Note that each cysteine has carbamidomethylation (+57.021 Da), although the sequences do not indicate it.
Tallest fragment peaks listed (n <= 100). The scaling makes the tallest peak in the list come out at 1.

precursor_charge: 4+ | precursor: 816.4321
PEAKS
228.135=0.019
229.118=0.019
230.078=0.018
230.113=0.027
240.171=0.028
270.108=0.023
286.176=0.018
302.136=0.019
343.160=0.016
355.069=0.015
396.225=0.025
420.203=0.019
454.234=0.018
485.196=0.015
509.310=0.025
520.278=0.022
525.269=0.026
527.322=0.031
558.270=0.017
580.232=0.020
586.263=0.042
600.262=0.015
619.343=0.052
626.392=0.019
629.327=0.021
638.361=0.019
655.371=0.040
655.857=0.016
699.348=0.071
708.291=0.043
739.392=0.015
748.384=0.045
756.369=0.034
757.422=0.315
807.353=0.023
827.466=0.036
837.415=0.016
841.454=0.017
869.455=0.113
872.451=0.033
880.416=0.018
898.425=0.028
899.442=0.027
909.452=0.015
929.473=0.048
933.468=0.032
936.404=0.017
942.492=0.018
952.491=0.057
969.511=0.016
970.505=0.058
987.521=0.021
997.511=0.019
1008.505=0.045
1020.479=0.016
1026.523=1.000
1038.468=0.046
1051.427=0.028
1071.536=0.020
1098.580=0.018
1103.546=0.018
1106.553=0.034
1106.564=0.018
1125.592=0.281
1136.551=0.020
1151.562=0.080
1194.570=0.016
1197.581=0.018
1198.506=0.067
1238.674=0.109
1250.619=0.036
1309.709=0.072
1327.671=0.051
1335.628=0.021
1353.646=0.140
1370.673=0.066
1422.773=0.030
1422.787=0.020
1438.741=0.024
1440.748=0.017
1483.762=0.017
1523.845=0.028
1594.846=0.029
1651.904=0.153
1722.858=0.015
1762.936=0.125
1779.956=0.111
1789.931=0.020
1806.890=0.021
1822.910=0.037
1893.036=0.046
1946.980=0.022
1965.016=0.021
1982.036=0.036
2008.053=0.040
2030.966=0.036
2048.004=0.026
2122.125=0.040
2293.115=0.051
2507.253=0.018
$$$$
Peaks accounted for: y6 = 757.422 | y7 +D = 872.451 | y8 +G = 929.473 | y9 +P = 1026.523 | y10 +V = 1125.592 | y11 +I = 1238.674 | y12 +A = 1309.709 | y13 +L = 1422.787 | y14 +T = 1523.845 | y16 +GA = 1651.904 | y17 +Q = 1779.956 | y18 +L = 1893.036 | y19 +D = 2008.053 | y20 +N = 2122.125 | b3 +SDV = 302.136 | b5 +FH = 586.263 | b6 +L = 699.348 | b7 +G = 756.369 | b8 +L = 869.455 | b9 +T = 970.505 | b12 +K(+43.01)ND = 1370.673 | b13 +L = 1483.762 | y9-H2O = 1008.505 | y17-NH3 = 1762.936 | b9-H2O = 952.491 | b12-NH3 = 1353.646 | b16-NH3 = 1722.858 | b17-H2O = 1822.910 | a5 = 558.270 | a8 = 841.454 | internal DL = 229.118 | internal ND = 230.078 | internal GAT = 230.113 | internal PGD = 270.108 | internal ATL = 286.176 | internal NDL = 343.160
Assignment: SDVFHLGLTK(+43.01)NDLQGATLAIVPGDPERVEK
Probability: 90%
Modified residues: carbamylation on K10 | Formula: C143H232N40O47 | Monoisotopic mass: 3261.6994 Da | Intensity explained: 66% | Bonds covered: 20 of 29 | Precursor neutral mass: 3261.699 Da

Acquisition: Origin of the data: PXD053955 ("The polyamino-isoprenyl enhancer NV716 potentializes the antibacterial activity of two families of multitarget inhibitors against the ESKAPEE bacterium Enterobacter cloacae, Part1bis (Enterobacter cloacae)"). Taxon: Enterobacter cloacae. Experimental condition: strain: ATCC 23355; material: cell lysate; extract: streptavidin enrichment of click-labelled proteins. Proteins were digested with trypsin. Instrument for these spectra: Q Exactive Plus. These are deconvoluted peaks, so an ion of higher charge, the precursor included, can appear at its 1+ m/z.